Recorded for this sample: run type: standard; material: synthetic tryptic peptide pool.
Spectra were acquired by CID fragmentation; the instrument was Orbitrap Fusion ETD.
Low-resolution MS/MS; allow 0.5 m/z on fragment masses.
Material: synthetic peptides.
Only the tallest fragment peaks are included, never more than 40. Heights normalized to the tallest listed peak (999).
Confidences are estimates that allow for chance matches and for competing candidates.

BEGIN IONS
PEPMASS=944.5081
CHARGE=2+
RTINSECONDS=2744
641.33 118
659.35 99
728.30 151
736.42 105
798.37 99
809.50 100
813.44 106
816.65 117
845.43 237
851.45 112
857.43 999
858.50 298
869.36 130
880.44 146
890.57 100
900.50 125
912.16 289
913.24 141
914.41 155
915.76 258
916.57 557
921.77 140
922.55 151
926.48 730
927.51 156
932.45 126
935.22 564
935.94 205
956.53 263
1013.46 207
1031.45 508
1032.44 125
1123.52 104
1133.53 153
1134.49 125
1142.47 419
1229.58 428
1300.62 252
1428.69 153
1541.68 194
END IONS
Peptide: VVGGFGAASGEVPWQVSLK
Match probability: 0.90
Alternative assignments: n/a
Modified residues: none | Precursor mass error: +6.7 ppm | Bond coverage: 8 of 18 | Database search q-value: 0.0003 | Precursor neutral mass: 1887.002 Da | Order taken from the database: G3-F5, G6-A7, G10-E11, P13-V16, S17-K19
Explained peaks: 857.43 [y_7], 935.22 [p-H2O++], 1031.45 [b_12], 1229.58 [y_11], 1142.47 [y_10], 858.50 [y_7 13C], 956.53 [y_8], 1300.62 [y_12], 845.43 [y_17++], 1013.46 [b_12-H2O], 1541.68 [b_16], 914.41 [b_11-H2O], 1428.69 [y_14], 728.30 [b_9-H2O], 932.45 [b_11], 1032.44 [b_12 13C], 641.33 [b_8-H2O], 659.35 [b_8]